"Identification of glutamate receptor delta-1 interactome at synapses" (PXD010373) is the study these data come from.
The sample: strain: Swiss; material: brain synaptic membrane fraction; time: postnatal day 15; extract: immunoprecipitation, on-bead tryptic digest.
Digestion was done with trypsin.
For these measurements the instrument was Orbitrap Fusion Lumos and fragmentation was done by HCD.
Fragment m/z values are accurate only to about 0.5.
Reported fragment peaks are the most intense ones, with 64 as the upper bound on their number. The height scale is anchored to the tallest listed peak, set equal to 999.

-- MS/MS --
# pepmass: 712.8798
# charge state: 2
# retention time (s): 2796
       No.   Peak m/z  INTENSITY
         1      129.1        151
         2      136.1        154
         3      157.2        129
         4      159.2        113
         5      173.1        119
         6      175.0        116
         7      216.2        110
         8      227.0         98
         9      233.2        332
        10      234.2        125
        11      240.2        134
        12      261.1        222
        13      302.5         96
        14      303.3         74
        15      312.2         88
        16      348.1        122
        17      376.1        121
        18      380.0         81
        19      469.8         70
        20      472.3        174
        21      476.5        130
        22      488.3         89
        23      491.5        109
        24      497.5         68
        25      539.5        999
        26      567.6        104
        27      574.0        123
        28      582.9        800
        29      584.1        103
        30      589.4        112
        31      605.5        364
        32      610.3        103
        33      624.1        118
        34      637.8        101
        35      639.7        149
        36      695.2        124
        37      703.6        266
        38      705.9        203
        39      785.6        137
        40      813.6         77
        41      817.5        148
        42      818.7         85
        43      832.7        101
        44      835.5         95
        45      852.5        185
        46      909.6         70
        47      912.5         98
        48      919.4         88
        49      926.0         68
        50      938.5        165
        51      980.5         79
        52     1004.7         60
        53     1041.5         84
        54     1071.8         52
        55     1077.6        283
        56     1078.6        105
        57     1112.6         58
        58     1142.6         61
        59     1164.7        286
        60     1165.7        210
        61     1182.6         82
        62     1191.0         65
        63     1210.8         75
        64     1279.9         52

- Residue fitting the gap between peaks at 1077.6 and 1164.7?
  Taking the difference yields 87.1, in agreement with serine (S), residue mass 87.0.

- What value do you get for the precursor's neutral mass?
  1423.745 Da, calculated as (m/z − 1.00728) × 2.

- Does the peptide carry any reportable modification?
  No, none.

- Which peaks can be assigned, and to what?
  {"y1": 175.0, "y4": 488.3, "y5": 589.4, "y7": 817.5, "y8": 980.5, "y9": 1077.6, "y9++": 539.5, "y10": 1164.7, "y10++": 582.9, "b2": 261.1, "b3": 348.1, "y1-H2O": 157.2, "b8-H2O": 919.4, "a2": 233.2, "a8": 909.6, "Imm-Y": 136.1, "y9 isotope": 1078.6, "y10 isotope": 1165.7}

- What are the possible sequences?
  FLSPYDLTQKGR
Estimated confidence: 99%
Close rivals: none close

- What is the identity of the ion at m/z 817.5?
  Identity of m/z 817.5: y7 - the last 7 residues (DLTQKGR), charge 1+.

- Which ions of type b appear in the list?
  b2 and b3.

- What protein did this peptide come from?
  Large ribosomal subunit protein uL16m (Mrpl16, Q99N93), residues 229 to 240.